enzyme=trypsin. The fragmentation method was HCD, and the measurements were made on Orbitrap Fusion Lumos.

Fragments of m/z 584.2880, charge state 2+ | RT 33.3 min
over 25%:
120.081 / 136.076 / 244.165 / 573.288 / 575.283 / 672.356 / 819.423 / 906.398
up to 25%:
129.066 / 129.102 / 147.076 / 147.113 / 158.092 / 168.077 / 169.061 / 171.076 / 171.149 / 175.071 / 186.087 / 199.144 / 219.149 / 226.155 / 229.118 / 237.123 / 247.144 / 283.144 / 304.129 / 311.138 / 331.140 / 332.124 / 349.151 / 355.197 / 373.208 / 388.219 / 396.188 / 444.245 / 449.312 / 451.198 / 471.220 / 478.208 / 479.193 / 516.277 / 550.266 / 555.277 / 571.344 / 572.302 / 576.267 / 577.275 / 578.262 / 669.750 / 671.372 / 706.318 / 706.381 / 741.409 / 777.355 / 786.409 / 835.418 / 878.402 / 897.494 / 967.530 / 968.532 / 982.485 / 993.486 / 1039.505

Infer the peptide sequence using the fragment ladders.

With m/z 584.2880 and charge 2+, the precursor has a neutral mass of 1166.561 Da.

Here is the y series, read from the C-terminus and starting from water plus a proton (19.018):
y1 147.113: +128.095 = K
y2 244.165: +97.052 = P
y3 373.208: +129.043 = perhaps E
y4 444.245: +71.037 = A
y5 573.288: +129.043 = E
y6 672.356: +99.068 = V
y7 819.423: +147.067 = F
y8 982.485: +163.062 = Y
y9 1039.505: +57.020 = G
Interval from the last y ion to the full peptide (MH+): 128.06 = Q

b ladder, read from the N-terminal end, beginning with a proton (1.007):
b2 186.087: +185.080 = possibly A + N, or G + Q
b3 349.151: +163.064 = Y

Together the steps give QGYFVEA[gap 129.043]PK, with each open stretch written as its mass.

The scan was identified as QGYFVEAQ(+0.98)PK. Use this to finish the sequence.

Q(+0.98) weighs 129.043, for the gap of 129.043.
The whole peptide comes to 1166.561 Da, against 1166.561 measured.

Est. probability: 99%
Annotated peaks: 120.081 is Imm-F | 129.102 is y1-H2O | 136.076 is Imm-Y | 147.113 is y1 | 158.092 is a2 | 168.077 is b2-H2O | 169.061 is b2-NH3 | 186.087 is b2 | 219.149 is int. FV-CO | 226.155 is y2-H2O | 229.118 is int. VE | 244.165 is y2 | 247.144 is int. FV | 283.144 is int. YF-CO | 311.138 is int. YF | 331.140 is b3-H2O | 332.124 is b3-NH3 | 349.151 is b3 | 355.197 is y3-H2O | 373.208 is y3 | 444.245 is y4 | 478.208 is b4-H2O | 479.193 is b4-NH3 | 555.277 is y5-H2O | 573.288 is y5 | 575.283 is prec-H2O²⁺ | 577.275 is b5-H2O | 578.262 is b5-NH3 | 672.356 is y6 | 706.318 is b6-H2O | 777.355 is b7-H2O | 819.423 is y7 | 906.398 is b8-H2O | 982.485 is y8 | 1039.505 is y9